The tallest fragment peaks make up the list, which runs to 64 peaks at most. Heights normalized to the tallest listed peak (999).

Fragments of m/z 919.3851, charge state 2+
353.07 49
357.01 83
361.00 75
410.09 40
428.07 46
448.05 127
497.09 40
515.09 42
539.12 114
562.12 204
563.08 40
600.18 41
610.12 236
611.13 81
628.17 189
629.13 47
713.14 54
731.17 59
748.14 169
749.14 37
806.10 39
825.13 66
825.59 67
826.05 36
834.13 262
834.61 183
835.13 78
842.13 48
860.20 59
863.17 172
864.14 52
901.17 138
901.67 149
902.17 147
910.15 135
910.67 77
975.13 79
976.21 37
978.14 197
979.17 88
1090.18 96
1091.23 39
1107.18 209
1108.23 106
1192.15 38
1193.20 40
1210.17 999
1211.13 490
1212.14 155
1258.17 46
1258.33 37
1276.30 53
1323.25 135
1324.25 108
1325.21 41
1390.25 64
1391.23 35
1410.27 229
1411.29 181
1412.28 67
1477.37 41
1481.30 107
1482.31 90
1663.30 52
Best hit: AVGEASICEDDWNSGER
P(correct): 99%
Modified residues: none
Calculated mass: 1836.7585 Da
Share of listed intensity explained: 80%
Protein match: Immunoglobulin heavy constant mu (IGHM, P01871)
Organism: Homo sapiens
Observed mass: 1836.756 Da
Termini: one end was not made by the enzyme
Assignments: y3 = 361.00, y4 = 448.05, y5 = 562.12, y6 = 748.14, y7 = 863.17, y8 = 978.14, y9 = 1107.18, y10 = 1210.17, y11 = 1323.25, y12 = 1410.27, y13 = 1481.30, y15^2+ = 834.13, b4 = 357.01, b5 = 428.07, b6 = 515.09, b7 = 628.17, b9 = 860.20, b10 = 975.13, b11 = 1090.18, b12 = 1276.30, b13 = 1390.25, b14 = 1477.37, b16 = 1663.30, y10-H2O = 1192.15, y10-NH3 = 1193.20, y15-H2O^2+ = 825.13, b5-H2O = 410.09, b6-H2O = 497.09, b7-H2O = 610.12, b8-H2O = 713.14, b9-H2O = 842.13, b12-H2O = 1258.17, a7 = 600.18, prec-H2O^2+ = 910.15, y5 M+1 = 563.08, b7-H2O M+1 = 611.13, b7 M+1 = 629.13, y6 M+1 = 749.14, y7 M+1 = 864.14, b10 M+1 = 976.21, y8 M+1 = 979.17, b11 M+1 = 1091.23, y9 M+1 = 1108.23, y10 M+1 = 1211.13, y11 M+1 = 1324.25, b13 M+1 = 1391.23, y12 M+1 = 1411.29, y13 M+1 = 1482.31

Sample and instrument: organism=Homo sapiens. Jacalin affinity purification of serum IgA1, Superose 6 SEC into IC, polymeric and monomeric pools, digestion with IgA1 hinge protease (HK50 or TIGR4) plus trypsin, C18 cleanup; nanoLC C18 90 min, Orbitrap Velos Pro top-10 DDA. Peptides were produced with trypsin as the protease. The peptide ions were fragmented by CID; the mass spectrometer was LTQ Orbitrap Velos. Fragments were measured at unit resolution, so match them within 0.5 m/z.